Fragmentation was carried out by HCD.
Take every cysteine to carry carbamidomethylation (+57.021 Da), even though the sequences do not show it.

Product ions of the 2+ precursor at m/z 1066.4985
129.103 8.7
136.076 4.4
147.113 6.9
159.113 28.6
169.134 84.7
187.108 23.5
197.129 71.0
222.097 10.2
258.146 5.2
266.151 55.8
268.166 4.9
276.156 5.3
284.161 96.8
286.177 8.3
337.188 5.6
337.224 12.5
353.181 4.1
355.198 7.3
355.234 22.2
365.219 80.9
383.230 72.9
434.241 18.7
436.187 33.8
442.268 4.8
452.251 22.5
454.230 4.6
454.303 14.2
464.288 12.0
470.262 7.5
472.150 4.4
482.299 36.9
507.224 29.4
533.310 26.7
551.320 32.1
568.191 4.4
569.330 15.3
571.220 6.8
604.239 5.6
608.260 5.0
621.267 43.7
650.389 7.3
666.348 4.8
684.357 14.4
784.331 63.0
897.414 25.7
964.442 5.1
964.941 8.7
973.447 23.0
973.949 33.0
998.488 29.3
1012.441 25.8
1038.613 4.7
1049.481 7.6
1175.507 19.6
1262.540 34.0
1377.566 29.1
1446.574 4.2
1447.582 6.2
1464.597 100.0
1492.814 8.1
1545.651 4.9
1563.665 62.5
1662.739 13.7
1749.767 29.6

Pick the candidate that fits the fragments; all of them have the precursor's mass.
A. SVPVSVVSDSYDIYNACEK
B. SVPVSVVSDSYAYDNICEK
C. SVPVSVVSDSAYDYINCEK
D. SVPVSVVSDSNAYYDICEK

A: SVPVSVVSDSYDIYNACEK. Matches among the b and y ions: 21 for A, 17 for B, 16 for C and 16 for D.

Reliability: 99%
Fragment matches:
mz,ion
129.103,y1-H2O
136.076,immonium Y
147.113,y1
159.113,a2
169.134,internal VP-CO
187.108,b2
197.129,internal VP
258.146,y2-H2O
266.151,b3-H2O
268.166,internal VSV-H2O
276.156,y2
284.161,b3
286.177,internal VSV
355.234,a4
365.219,b4-H2O
383.230,b4
436.187,y3
442.268,a5
452.251,b5-H2O
470.262,b5
482.299,internal PVSVV
507.224,y4
551.320,b6-H2O
569.330,b6
604.239,y5-NH3
621.267,y5
650.389,b7-H2O
784.331,y6
897.414,y7
964.442,y17-H2O++
964.941,y17-NH3++
973.447,y17++
973.949,y17++ 13C
1012.441,y8
1175.507,y9
1262.540,y10
1377.566,y11
1447.582,y12-NH3
1464.597,y12
1545.651,y13-H2O
1563.665,y13
1662.739,y14
1749.767,y15